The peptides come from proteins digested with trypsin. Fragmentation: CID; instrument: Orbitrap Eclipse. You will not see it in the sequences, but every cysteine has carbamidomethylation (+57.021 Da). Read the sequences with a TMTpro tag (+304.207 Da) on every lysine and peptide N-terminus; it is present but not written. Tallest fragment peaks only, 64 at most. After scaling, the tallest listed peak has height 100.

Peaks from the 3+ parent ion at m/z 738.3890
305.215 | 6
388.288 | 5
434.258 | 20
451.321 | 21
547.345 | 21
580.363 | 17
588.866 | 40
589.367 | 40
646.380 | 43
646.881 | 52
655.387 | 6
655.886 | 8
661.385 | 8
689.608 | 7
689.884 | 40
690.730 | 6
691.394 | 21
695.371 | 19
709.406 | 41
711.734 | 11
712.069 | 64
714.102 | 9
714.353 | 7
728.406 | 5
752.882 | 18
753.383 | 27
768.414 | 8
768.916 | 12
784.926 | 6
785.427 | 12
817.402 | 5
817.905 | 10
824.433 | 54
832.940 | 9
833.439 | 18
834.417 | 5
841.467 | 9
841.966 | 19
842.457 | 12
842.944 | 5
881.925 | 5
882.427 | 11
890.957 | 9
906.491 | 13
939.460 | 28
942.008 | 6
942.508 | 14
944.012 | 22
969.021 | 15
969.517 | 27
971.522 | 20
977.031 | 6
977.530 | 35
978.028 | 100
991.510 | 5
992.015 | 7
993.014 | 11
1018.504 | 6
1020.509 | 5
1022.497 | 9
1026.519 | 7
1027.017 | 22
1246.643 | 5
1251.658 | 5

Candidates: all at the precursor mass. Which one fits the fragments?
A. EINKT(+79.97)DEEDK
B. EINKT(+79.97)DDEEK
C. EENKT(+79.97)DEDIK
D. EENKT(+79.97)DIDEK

Option B.

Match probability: 0.99
What each peak is: 824.43 -> y4; 646.88 -> b6-98(2+) isotope; 646.38 -> b6-98(2+); 709.41 -> y3; 589.37 -> b5-98(2+) isotope; 588.87 -> b5-98(2+); 939.46 -> y5; 753.38 -> b7(2+) isotope; 451.32 -> y1; 547.35 -> b2; 691.39 -> y3-18; 434.26 -> b1; 695.37 -> b6(2+); 752.88 -> b7(2+); 580.36 -> y2; 785.43 -> y8-98(2+) isotope; 768.92 -> b8-98(2+) isotope; 841.47 -> y9-98(2+); 832.94 -> b9-98(2+); 1022.50 -> y6-98; 661.39 -> b3; 768.41 -> b8-98(2+); 784.93 -> y8-98(2+); 305.22 -> intact tag; 817.40 -> b8(2+); 881.93 -> b9(2+)